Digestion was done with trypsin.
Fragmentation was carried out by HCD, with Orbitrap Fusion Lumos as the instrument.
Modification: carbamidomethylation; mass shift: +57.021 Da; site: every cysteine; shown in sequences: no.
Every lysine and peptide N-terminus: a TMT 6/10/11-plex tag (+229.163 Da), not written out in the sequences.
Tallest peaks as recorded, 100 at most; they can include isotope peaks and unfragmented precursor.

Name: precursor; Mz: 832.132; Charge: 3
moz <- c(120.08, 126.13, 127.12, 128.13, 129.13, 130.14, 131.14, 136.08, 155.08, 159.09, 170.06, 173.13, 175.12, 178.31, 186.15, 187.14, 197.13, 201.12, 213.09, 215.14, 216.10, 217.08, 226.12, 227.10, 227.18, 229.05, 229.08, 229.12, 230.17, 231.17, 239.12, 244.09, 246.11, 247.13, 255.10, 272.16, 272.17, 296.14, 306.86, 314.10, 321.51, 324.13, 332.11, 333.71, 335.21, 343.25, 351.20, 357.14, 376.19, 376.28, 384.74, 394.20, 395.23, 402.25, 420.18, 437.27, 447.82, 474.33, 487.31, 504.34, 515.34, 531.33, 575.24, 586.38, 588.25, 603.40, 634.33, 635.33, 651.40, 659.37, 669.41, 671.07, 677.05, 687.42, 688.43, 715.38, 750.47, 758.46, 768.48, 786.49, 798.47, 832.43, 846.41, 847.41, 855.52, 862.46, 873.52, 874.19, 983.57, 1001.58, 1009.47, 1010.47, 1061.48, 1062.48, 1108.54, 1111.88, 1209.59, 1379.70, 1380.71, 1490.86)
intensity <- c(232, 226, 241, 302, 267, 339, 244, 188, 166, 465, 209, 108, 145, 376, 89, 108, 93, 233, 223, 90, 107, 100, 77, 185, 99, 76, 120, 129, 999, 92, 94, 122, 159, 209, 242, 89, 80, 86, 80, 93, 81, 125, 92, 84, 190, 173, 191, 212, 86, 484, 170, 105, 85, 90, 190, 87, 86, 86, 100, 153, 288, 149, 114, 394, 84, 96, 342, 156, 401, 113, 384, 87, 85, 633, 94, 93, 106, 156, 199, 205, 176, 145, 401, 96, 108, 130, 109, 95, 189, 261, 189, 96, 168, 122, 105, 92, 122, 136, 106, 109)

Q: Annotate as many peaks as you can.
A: 376.28 (y1+ +K), 504.34 (y2+ +Q), 651.40 (y3+ +F), 750.47 (y4+ +V), 402.25 (b2+ +TA), 515.34 (b3+ +I), 586.38 (b4+ +A), 687.42 (b5+ +T), 786.49 (b6+ +V), 873.52 (b7+ +S), 1001.58 (b8+ +Q), 487.31 (y2-NH3+), 669.41 (b5-H2O+), 768.48 (b6-H2O+), 855.52 (b7-H2O+), 983.57 (b8-H2O+), 272.16 (internal-ATV), 314.10 (internal-SED-H2O), 332.11 (internal-SED), 120.08 (imm. F), 230.17 (cleaved tag), 126.13 (reporter ion), 127.12 (reporter ion), 128.13 (reporter ion), 129.13 (reporter ion), 130.14 (reporter ion), 131.14 (reporter ion), 231.17 (cleaved tag isotope), 688.43 (b5+ isotope)

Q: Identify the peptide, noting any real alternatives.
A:
1) TAIATVSQILDASEDVFQK, firm

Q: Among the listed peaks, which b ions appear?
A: b2, b3, b4, b5, b6, b7 and b8.

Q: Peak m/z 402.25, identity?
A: m/z 402.25 is assigned as b2+, that is, the first 2 residues (TA), charge 1+.

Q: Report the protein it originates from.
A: Adhesion G-protein coupled receptor G7 (Adgrg7, Q8BM96), residues 202 to 220.